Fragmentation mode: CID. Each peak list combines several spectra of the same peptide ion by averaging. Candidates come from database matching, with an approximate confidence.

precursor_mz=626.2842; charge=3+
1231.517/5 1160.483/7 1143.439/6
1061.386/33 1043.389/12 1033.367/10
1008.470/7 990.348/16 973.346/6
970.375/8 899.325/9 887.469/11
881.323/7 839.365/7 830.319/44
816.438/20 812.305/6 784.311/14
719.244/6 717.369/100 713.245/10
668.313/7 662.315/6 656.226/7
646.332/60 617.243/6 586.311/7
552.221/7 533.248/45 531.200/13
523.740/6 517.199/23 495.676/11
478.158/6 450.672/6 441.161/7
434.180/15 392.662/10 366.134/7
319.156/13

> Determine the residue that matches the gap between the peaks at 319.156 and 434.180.
With a residue mass of 115.027, aspartate (D) matches the gap of 115.024.

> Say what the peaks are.
* 319.156 = y3
* 434.180 = y4
* 533.248 = y5
* 646.332 = y6
* 717.369 = y7
* 816.438 = y8
* 887.469 = y9
* 366.134 = b6 2+
* 830.319 = b7
* 990.348 = b8
* 495.676 = b8 2+
* 1061.386 = b9
* 531.200 = b9 2+
* 656.226 = b5-H2O
* 713.245 = b6-H2O
* 812.305 = b7-H2O
* 1043.389 = b9-H2O

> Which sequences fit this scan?
EEYHDGVC[Carbamidomethyl]AVAIVDDGK
Confidence in the match: 0.99

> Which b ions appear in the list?
b6, b7, b8 and b9.